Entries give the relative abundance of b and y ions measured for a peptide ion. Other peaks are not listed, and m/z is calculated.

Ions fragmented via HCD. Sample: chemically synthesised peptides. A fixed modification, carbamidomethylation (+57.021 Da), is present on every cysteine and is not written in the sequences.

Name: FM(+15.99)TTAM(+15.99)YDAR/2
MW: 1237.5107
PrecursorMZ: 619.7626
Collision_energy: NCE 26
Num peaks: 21
175.119 28 y1
246.156 306 y2
295.111 576 b2
336.145 4 y5^2
361.183 49 y3
371.663 10 y6^2
396.159 104 b3
422.187 9 y7^2
472.711 30 y8^2
497.206 23 b4
524.246 85 y4
546.228 125 y9^2
568.244 19 b5
671.282 139 y5
715.279 12 b6
742.319 267 y6
843.367 321 y7
878.342 5 b7
944.414 999 y8
993.369 29 b8
1091.450 28 y9

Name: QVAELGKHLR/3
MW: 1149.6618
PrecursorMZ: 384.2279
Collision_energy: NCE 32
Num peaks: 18
175.119 465 y1
213.135 398 y3^2
228.134 24 b2
277.182 87 y4^2
288.203 398 y2
299.171 9 b3
305.693 317 y5^2
362.235 606 y6^2
425.262 999 y3
426.756 160 y7^2
462.275 425 y8^2
511.809 34 y9^2
553.357 167 y4
598.320 6 b6
610.378 786 y5
723.462 320 y6
852.505 52 y7
923.542 21 y8

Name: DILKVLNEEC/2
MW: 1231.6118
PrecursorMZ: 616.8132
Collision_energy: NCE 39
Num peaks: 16
179.048 999 y1
229.118 291 b2
308.091 44 y2
342.202 102 b3
437.134 6 y3
463.271 3 b8^2
470.297 37 b4
551.177 8 y4
569.366 132 b5
664.261 5 y5
682.450 35 b6
796.493 9 b7
891.424 16 y7
925.535 8 b8
1004.508 9 y8
1054.578 2 b9

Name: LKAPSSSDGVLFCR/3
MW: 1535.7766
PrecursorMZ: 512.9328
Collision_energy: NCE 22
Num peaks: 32
175.119 16 y1
241.613 50 y3^2
242.186 80 b2
298.155 370 y4^2
313.223 22 b3
335.150 114 y2
336.190 9 b7^2
347.689 32 y5^2
376.200 15 y6^2
393.703 43 b8^2
422.214 74 b9^2
433.713 10 y7^2
471.748 181 b10^2
477.229 18 y8^2
482.218 757 y3
497.308 6 b5
528.290 89 b11^2
584.340 19 b6
595.302 999 y4
601.824 16 b12^2
612.788 39 y11^2
648.306 95 y12^2
671.372 21 b7
681.840 4 b13^2
694.370 51 y5
712.354 30 y13^2
751.392 68 y6
786.399 46 b8
843.421 196 b9
866.419 32 y7
942.489 269 b10
1055.573 24 b11

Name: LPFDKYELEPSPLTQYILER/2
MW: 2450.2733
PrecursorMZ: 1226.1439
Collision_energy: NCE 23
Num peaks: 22
175.119 108 y1
304.162 19 y2
417.246 59 y3
473.239 50 b4
530.330 19 y4
601.334 127 b5
764.398 92 b6
821.452 18 y6
893.440 166 b7
990.028 211 y16^2
1006.524 274 b8
1047.541 24 y17^2
1121.076 90 y18^2
1132.636 77 y9
1135.567 999 b9
1169.602 60 y19^2
1219.668 47 y10
1316.721 910 y11
1319.652 26 b11
1445.763 158 y12
1558.848 53 y13
1687.890 27 y14

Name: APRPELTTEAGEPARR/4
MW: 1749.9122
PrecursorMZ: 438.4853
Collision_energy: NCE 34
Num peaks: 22
169.097 135 b2
175.119 419 y1
250.159 546 y4^2
276.150 53 b5^2
314.680 40 y5^2
325.198 164 b3
343.191 225 y6^2
378.709 936 y7^2
443.230 666 y8^2
493.754 932 y9^2
499.310 122 y4
526.274 171 b15^3
528.281 90 y14^3
544.278 451 y10^2
551.294 999 b5
560.632 242 y15^3
600.820 168 y11^2
664.378 498 b6
685.374 35 y6
713.868 65 y13^2
756.411 78 y7
765.425 62 b7

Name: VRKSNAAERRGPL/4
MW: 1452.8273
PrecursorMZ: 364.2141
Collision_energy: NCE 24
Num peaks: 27
192.640 1 b3^2
229.155 2 y2
236.156 5 b4^2
243.145 2 y6^3
256.177 3 b2
286.176 1 y3
290.503 1 y8^3
293.177 2 b5^2
299.693 15 y5^2
328.696 2 b6^2
338.193 1 b9^3
357.528 1 y10^3
364.214 999 y6^2
384.272 10 b3
390.227 2 b10^3
399.733 30 y7^2
400.227 11 y11^3
409.234 1 b11^3
428.735 3 b8^2
435.251 55 y8^2
441.585 1 b12^3
452.260 13 y12^3
471.304 7 b4
492.273 19 y9^2
535.789 7 y10^2
585.347 1 b5
599.836 2 y11^2

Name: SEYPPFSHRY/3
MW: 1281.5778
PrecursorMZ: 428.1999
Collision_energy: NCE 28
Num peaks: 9
182.081 276 y1
217.082 224 b2
338.182 25 y2
403.701 302 y6^2
452.227 999 y7^2
533.759 115 y8^2
562.273 132 y4
709.342 108 y5
806.394 545 y6

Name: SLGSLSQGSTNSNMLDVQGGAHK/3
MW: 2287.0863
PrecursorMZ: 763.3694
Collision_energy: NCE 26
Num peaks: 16
201.123 335 b2
258.145 143 b3
345.177 180 b4
458.261 82 b5
469.252 189 y5
597.310 113 y6
628.806 92 y12^2
696.379 101 y7
808.378 535 y16^2
811.406 176 y8
872.408 288 y17^2
915.924 999 y18^2
924.490 105 y9
972.466 174 y19^2
1044.492 689 y21^2
1055.530 108 y10

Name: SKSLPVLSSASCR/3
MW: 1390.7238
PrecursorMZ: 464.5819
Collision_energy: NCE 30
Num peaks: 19
175.119 307 y1
216.134 79 b2
257.155 111 b5^2
306.689 27 b6^2
334.145 29 y6^2
335.150 34 y2
363.231 27 b7^2
416.250 273 b4
422.182 430 y3
450.263 21 b9^2
493.219 392 y4
513.303 155 b5
545.290 33 y10^2
580.251 507 y5
588.806 27 y11^2
612.372 574 b6
667.283 999 y6
725.456 73 b7
780.367 228 y7

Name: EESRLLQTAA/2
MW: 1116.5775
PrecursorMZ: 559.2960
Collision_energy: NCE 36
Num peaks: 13
161.092 507 y2
259.092 100 b2
262.140 88 y3
308.158 42 b5^2
428.730 47 b7^2
479.254 45 b8^2
502.226 261 b4
615.310 257 b5
728.394 933 b6
772.468 26 y7
856.452 999 b7
859.500 243 y8
957.500 288 b8

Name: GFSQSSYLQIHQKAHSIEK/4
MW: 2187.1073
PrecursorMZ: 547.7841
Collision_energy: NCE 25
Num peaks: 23
147.113 68 y1
205.097 403 b2
276.155 28 y2
292.129 139 b3
420.188 31 b4
470.764 42 y8^2
476.271 30 y4
477.940 49 y12^3
507.220 14 b5
532.295 120 y13^3
561.306 288 y14^3
590.316 999 y15^3
595.836 147 y10^2
613.330 33 y5
633.002 150 y16^3
659.865 185 y11^2
662.013 721 y17^3
684.367 32 y6
716.407 272 y12^2
797.939 210 y13^2
841.455 219 y14^2
884.971 900 y15^2
1575.791 13 b14

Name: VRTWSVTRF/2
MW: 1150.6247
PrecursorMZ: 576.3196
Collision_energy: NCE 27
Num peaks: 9
166.086 568 y1
256.177 118 b2
357.224 82 b3
493.780 999 b8^2
609.336 258 y5
729.404 435 b6
795.415 127 y6
830.452 130 b7
896.462 604 y7